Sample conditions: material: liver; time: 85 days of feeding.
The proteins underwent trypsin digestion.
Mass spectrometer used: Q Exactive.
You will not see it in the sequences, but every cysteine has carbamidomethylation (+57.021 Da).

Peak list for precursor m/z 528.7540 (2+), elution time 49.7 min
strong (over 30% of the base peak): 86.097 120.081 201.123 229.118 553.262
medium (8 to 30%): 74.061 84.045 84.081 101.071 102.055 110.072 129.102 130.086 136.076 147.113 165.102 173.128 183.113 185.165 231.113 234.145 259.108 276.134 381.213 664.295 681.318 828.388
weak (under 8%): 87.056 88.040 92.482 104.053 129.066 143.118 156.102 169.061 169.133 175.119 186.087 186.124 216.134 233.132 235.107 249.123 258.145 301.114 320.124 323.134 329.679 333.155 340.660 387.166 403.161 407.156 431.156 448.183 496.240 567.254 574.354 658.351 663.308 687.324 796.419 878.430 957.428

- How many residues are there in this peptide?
  Length: 9 residues.

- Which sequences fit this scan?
  1) VEFQGDFSK, 0.99

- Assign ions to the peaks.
  84.045 -> immonium E-H2O, 84.081 -> immonium K-NH3, 88.040 -> immonium D, 101.071 -> immonium Q, 102.055 -> immonium E, 120.081 -> immonium F, 129.102 -> y1-H2O, 130.086 -> y1-NH3, 147.113 -> y1, 186.087 -> int QG, 201.123 -> a2, 216.134 -> y2-H2O, 229.118 -> b2, 234.145 -> y2, 235.107 -> int FS, 276.134 -> int FQ, 301.114 -> int QGD, 320.124 -> int GDF, 333.155 -> int FQG, 381.213 -> y3, 407.156 -> int GDFS, 448.183 -> int FQGD, 496.240 -> y4, 553.262 -> y5, 663.308 -> y6-H2O, 664.295 -> y6-NH3, 681.318 -> y6, 828.388 -> y7, 957.428 -> y8

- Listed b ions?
  b2.

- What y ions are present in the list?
  y1, y2, y3, y4, y5, y6, y7 and y8.

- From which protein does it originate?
  Sex hormone-binding globulin (shbg, Q5MNV9), residues 248 to 256.

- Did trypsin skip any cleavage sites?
  It has none.